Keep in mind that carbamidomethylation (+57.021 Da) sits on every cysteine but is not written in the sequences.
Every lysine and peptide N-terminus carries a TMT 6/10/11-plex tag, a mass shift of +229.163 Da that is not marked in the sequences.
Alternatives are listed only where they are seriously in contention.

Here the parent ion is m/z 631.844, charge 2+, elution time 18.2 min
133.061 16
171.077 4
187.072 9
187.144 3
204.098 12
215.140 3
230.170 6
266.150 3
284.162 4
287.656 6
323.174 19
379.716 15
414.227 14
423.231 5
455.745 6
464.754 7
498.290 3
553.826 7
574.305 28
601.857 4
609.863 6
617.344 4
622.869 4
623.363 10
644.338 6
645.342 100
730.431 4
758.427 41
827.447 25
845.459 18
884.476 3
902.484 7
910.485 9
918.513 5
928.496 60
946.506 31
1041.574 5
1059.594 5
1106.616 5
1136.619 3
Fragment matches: y1 +N = 133.061, y2 +A = 204.098, b3 +DTQ = 574.305, b4 +A = 645.342, b5 +L = 758.427, b6 +S = 845.459, b7 +T = 946.506, b8 +L = 1059.594, y2-NH3 = 187.072, b6-H2O = 827.447, b7-H2O = 928.496, b8-H2O = 1041.574, a4 = 617.344, a5 = 730.431, a7 = 918.513, int. TL-CO = 187.144, int. TL = 215.140, cleaved tag = 230.170
Hits:
1) DTQALSTLAN (prob. 99%)
Molecular formula: C50[13C]4H92N13[15N]O20 | Monoisotopic mass: 1261.6717 Da | Share of listed intensity explained: 71% | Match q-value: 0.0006 | Protein's organism: Chlamydomonas reinhardtii | Precursor neutral mass: 1261.673 Da | Specificity: one end was not made by the enzyme

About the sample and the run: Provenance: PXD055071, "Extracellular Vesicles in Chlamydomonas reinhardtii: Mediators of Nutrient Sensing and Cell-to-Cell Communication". The biological material was derived from Chlamydomonas reinhardtii. Sample details: material: extracellular vesicles from culture medium. The proteins had been digested by trypsin. Measured on Orbitrap Fusion (HCD).